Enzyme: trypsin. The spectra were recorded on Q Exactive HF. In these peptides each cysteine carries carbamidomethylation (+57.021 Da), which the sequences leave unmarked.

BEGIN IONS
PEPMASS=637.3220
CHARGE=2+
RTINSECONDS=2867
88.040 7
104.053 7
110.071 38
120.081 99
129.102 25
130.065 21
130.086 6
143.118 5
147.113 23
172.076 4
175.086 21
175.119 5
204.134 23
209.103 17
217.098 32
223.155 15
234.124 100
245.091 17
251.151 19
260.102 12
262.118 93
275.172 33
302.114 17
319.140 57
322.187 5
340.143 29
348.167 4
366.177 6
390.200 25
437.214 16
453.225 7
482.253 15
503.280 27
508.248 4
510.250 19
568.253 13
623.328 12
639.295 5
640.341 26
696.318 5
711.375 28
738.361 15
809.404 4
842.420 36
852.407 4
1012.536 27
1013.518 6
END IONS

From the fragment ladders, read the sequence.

Since the precursor at m/z 637.3220 has charge 2+, its neutral mass is 1272.629 Da.

y ladder, read from the C-terminal end, beginning with water plus a proton (19.018):
y1 147.113: +128.095 = K
y2 204.134: +57.021 = G
y3 275.172: +71.038 = A
y4 390.200: +115.028 = D
y5 503.280: +113.080 = L/I
y6 640.341: +137.061 = H
y7 711.375: +71.034 = A
y8 842.420: +131.045 = M
y10 1012.536: +170.116 = a gap that could be A + V, or G + L/I
From the end of the y ladder to the whole peptide (MH+): 261.10 = a gap that could be F + N

We read the b series from the N-terminus, starting from a proton (1.007):
b2 262.118: +261.111 = a gap that could be F + N
b3 319.140: +57.022 = G

Between the cleavages of b 319.140 and y 842.420, by the precursor mass: 113.08 = L/I

Result: <gap 261.111>GLMAHLDAGK, incomplete where a mass is shown. L = Leu or Ile.

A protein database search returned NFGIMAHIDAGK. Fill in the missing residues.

NF accounts for the 261.111 gap (calc. 261.111).
Its calculated mass is 1272.628 Da, and the precursor gives 1272.629.

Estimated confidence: 99%
Interpreted peaks:
88.040	imm. D
104.053	imm. M
110.071	imm. H
120.081	imm. F
129.102	y1-H2O
130.086	y1-NH3
147.113	y1
204.134	y2
209.103	internal AH
223.155	internal HI-CO
234.124	a2
245.091	b2-NH3
251.151	internal HI
262.118	b2
275.172	y3
302.114	b3-NH3
319.140	b3
322.187	internal AHI
340.143	internal MAH
366.177	internal HID
390.200	y4
437.214	internal AHID
453.225	internal IMAH
503.280	y5
640.341	y6
711.375	y7
842.420	y8
1012.536	y10